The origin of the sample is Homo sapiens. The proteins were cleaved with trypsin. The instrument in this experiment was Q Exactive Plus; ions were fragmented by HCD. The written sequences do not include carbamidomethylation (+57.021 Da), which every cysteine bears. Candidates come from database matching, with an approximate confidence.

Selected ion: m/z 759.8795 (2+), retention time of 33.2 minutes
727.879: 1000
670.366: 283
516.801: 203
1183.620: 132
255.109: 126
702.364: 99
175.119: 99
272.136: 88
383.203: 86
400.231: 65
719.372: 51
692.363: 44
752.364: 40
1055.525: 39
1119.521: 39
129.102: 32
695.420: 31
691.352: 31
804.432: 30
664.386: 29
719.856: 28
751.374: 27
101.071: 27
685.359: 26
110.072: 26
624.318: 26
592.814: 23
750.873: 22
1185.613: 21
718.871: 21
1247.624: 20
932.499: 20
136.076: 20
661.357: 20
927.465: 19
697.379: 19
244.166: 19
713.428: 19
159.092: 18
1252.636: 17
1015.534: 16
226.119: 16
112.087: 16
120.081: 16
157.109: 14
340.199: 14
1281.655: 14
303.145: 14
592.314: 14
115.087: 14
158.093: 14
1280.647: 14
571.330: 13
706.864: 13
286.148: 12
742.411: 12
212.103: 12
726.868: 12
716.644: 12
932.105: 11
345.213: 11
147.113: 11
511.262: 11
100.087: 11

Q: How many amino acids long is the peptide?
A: Number of residues: 13.

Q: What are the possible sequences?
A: DRPAM[+15.9949]QLYQPGAR (99%)

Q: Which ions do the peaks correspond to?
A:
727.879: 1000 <precursor-64(2+)>
670.366: 283 <y12-64(2+)>
516.801: 203 <?>
1183.620: 132 <y11-64>
255.109: 126 <b2-17>
702.364: 99 <y12(2+)>
175.119: 99 <y1>
272.136: 88 <b2>
383.203: 86 <y4-17>
400.231: 65 <y4>
719.372: 51 <?>
692.363: 44 <?>
752.364: 40 <?>
1055.525: 39 <b9-64>
1119.521: 39 <b9>
129.102: 32 <?>
695.420: 31 <?>
691.352: 31 <y6>
804.432: 30 <y7>
664.386: 29 <?>
719.856: 28 <?>
751.374: 27 <precursor-17(2+)>
101.071: 27 <imm(Q)>
685.359: 26 <?>
110.072: 26 <?>
624.318: 26 <y11(2+)>
592.814: 23 <?>
750.873: 22 <precursor-18(2+)>
1185.613: 21 <?>
718.871: 21 <?>
1247.624: 20 <y11>
932.499: 20 <y8>
136.076: 20 <imm(Y)>
661.357: 20 <?>
927.465: 19 <b8-64>
697.379: 19 <?>
244.166: 19 <?>
713.428: 19 <?>
159.092: 18 <?>
1252.636: 17 <?>
1015.534: 16 <y9-64>
226.119: 16 <internal PGA>
112.087: 16 <imm(R-17)>
120.081: 16 <?>
157.109: 14 <y1-18>
340.199: 14 <?>
1281.655: 14 <b12-64 M+1>
303.145: 14 <?>
592.314: 14 <y11-64(2+)>
115.087: 14 <?>
158.093: 14 <y1-17>
1280.647: 14 <b12-64>
571.330: 13 <?>
706.864: 13 <?>
286.148: 12 <y3-17>
742.411: 12 <?>
212.103: 12 <?>
726.868: 12 <?>
716.644: 12 <?>
932.105: 11 <?>
345.213: 11 <?>
147.113: 11 <?>
511.262: 11 <y5-17>
100.087: 11 <?>

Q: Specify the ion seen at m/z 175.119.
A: The m/z 175.119 peak is y1, meaning the last residue (R), charge 1+.

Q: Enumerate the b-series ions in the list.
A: b2 and b9.

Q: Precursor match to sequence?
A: Against the calculated m/z of 759.8777, the error is +2.3 ppm.

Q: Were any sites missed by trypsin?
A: None.